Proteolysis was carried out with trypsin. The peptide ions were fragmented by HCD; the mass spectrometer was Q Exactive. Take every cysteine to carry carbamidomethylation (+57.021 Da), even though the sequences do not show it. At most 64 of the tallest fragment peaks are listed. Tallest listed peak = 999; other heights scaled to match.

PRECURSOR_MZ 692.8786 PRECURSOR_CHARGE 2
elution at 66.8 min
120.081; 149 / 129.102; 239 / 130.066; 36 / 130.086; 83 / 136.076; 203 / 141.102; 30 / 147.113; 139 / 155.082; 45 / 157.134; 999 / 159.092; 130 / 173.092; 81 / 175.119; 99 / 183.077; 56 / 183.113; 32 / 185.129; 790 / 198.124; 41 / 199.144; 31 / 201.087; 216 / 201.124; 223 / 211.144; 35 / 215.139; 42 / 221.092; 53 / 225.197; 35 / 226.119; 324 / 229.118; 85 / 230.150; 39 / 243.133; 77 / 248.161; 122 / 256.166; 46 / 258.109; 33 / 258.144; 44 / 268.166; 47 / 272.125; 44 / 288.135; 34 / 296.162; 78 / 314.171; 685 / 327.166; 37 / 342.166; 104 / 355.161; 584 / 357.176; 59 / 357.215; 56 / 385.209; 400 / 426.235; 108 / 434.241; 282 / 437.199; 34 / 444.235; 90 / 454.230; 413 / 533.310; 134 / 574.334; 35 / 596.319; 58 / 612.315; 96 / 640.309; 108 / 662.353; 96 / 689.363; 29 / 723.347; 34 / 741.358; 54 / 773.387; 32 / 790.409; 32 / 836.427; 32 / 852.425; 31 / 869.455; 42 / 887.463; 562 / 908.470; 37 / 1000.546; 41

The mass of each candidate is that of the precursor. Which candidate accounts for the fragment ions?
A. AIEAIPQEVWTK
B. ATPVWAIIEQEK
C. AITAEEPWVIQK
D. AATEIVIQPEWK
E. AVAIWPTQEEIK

A fits best.

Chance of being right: 99%
Annotation:
- y1-H2O, 129.102
- y1-NH3, 130.086
- y1, 147.113
- a2, 157.134
- immonium W, 159.092
- int. EA-CO, 173.092
- int. EA-H2O, 183.077
- b2, 185.129
- int. PQ-CO, 198.124
- int. EA, 201.087
- int. EV-CO, 201.124
- int. IP, 211.144
- int. IE-CO, 215.139
- int. PQ, 226.119
- int. EV, 229.118
- y2-H2O, 230.150
- int. IE, 243.133
- y2, 248.161
- int. QE, 258.109
- int. WT, 288.135
- b3-H2O, 296.162
- b3, 314.171
- int. PQE, 355.161
- int. QEV, 357.176
- a4, 357.215
- b4, 385.209
- y3, 434.241
- y7^2+, 444.235
- int. PQEV, 454.230
- y4, 533.310
- int. PQEVW, 640.309
- y5, 662.353
- int. PQEVWT, 741.358
- y6-NH3, 773.387
- y6, 790.409
- y7-H2O, 869.455
- y7, 887.463
- y8, 1000.546